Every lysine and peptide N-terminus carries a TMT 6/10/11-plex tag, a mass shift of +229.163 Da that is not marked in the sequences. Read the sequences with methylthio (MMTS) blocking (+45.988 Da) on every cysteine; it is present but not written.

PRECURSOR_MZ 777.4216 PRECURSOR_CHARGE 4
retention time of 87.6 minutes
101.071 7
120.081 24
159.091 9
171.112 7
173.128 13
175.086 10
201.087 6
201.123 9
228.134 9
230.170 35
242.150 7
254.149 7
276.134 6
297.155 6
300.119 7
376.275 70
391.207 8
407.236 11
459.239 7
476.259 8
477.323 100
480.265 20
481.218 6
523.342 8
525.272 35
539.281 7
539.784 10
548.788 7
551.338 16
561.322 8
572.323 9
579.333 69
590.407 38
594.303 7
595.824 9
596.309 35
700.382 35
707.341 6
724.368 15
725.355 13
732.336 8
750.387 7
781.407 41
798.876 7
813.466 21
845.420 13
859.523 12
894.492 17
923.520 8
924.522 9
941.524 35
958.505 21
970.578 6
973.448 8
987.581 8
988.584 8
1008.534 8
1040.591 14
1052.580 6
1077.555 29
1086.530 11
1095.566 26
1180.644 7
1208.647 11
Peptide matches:
#1 YSVW[Oxidation]IGGSILASLSTFQQM[Oxidation]WITK, uncertain
#2 YSVW[Oxidation]IGGSILASLSTFQQMW[Oxidation]ITK, outside chance
Same sequence; the site is what is uncertain.
From protein: Actin, alpha skeletal muscle (Acta1, P68134)
Protein positions: 339-361
Observed mass: 3105.657 Da
Peaks accounted for for the first candidate: 101.07: immonium Q; 120.08: immonium F; 159.09: immonium W; 171.11: internal IG; 173.13: internal SI-CO; 201.12: internal SI; 228.13: internal IGG; 230.17: whole tag; 276.13: internal FQ; 376.28: y1; 477.32: y2; 480.27: b2; 551.34: a3; 561.32: b3-H2O; 579.33: b3; 590.41: y3; 781.41: b4; 859.52: y5-CH4SO; 894.49: b5; 923.52: y5; 924.52: y5 isotope; 987.58: y6-CH4SO; 988.58: y6-CH4SO isotope; 1008.53: b7; 1077.56: b8-H2O; 1095.57: b8; 1208.65: b9

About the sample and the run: The sample was sourced from Mus musculus. Protease used: trypsin. The mass spectrometer was Orbitrap Fusion Lumos.